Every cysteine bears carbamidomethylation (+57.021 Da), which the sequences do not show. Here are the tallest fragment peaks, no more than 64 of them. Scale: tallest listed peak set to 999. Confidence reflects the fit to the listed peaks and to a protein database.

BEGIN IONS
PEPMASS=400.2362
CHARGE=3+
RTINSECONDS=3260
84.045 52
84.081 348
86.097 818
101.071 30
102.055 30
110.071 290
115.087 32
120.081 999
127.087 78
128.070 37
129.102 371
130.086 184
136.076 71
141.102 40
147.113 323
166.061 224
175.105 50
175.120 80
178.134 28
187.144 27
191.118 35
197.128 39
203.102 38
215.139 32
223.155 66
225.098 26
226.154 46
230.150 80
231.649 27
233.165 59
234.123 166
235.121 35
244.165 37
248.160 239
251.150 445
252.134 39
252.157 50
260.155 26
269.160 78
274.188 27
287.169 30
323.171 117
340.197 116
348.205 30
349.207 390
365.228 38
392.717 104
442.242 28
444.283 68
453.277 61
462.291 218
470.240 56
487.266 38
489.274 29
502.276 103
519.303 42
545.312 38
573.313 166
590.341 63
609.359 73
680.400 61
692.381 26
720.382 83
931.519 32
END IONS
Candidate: [Carbamyl]-IHPKAFLTTK (about even); alternatively IHPK[Carbamyl]AFLTTK (about even)
Observed mass: 1197.687 Da
Assigned peaks, taking the likeliest candidate:
mz,ion
120.08,Imm-F
86.10,Imm-L/I
251.15,b4-H2O++
349.21,y3+
129.10,a1+
84.08,Imm-K-NH3
147.11,y1+
110.07,Imm-H
248.16,y2+
462.29,y4+
130.09,y1-NH3+
573.31,b5-NH3+
502.28,b4-NH3+
720.38,b6-NH3+
230.15,y2-H2O+
609.36,y5+
444.28,y4-H2O+
590.34,b5+
680.40,y6+
453.28,y8++
175.11,y3++
226.15,int. PK
519.30,b4+
197.13,int. LT-H2O
203.10,int. TT
235.12,int. HP
215.14,int. LT
348.21,y9+++
231.65,y4++
187.14,int. LT-CO
260.16,b4++

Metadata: This one is from Homo sapiens. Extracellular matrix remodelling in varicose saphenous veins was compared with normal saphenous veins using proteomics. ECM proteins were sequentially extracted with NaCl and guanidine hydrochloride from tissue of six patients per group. Sample conditions: material: saphenous vein tissue; clinical group: normal saphenous vein; extract: 4 M guanidine hydrochloride extract. The proteins had been digested by trypsin. Method used for fragmentation: HCD.